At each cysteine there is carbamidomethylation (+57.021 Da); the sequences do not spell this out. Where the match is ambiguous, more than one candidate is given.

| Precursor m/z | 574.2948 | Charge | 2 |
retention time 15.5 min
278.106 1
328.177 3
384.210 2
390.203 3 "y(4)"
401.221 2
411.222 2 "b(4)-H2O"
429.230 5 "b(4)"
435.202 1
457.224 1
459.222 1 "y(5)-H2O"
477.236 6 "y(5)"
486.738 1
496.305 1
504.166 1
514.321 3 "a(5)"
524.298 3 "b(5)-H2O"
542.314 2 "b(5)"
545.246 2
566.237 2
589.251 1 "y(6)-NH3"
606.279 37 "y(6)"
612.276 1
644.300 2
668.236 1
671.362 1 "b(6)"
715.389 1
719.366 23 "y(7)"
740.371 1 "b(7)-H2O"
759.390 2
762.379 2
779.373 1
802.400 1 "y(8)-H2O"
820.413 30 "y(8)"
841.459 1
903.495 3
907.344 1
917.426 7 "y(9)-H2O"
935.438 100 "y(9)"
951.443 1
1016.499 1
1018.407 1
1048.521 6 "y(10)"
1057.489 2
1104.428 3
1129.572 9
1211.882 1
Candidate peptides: {"VIDTIESASGR": "99%"}
PTMs: none
Chemical formula: C47H82N14O19
Error: -11.3 ppm
Bond coverage: 7 of 10
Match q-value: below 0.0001
Protein: AB hydrolase-1 domain-containing protein (PDIGIT_LOCUS10221, A0A9W4XML0)
Position in protein: 218-228
Observed mass: 1146.575 Da
Stretches of unproven order: A8-R11

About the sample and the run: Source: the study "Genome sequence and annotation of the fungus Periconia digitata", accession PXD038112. The sample under study is from Periconia digitata. The sample: strain: Y3 (CNCM I-4278); material: mycelium. Proteolysis: trypsin. Spectra from timsTOF Pro.